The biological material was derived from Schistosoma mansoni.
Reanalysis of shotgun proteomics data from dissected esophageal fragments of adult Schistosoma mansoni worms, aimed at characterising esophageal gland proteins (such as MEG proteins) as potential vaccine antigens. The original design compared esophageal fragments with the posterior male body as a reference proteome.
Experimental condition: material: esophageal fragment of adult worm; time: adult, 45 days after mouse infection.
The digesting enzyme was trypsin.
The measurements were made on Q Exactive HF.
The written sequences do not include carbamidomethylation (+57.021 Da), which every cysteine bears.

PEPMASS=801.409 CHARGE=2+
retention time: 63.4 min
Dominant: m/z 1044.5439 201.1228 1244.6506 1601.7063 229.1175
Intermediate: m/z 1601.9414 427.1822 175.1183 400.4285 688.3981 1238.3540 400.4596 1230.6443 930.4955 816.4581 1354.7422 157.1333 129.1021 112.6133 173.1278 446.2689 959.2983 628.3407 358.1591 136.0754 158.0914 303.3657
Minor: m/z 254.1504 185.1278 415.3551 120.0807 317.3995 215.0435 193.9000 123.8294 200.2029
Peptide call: DLESINNQLEASIR (0.99)
Modifications: none
Calculated mass: 1600.8057 Da
Intensity explained: 55%
Source protein: Uncharacterized protein (A0A5K4F5D2)
Position in protein: 24-37
Residues whose order the peaks leave open: D1-L2, S4-I5, L9-E10, A11-I13
Explained peaks:
1044.5439	y9
201.1228	a2
1244.6506	y11
229.1175	b2
427.1822	b4-H2O
175.1183	y1
688.3981	y6
930.4955	y8
816.4581	y7
446.2689	y4
358.1591	b3
158.0914	y1-NH3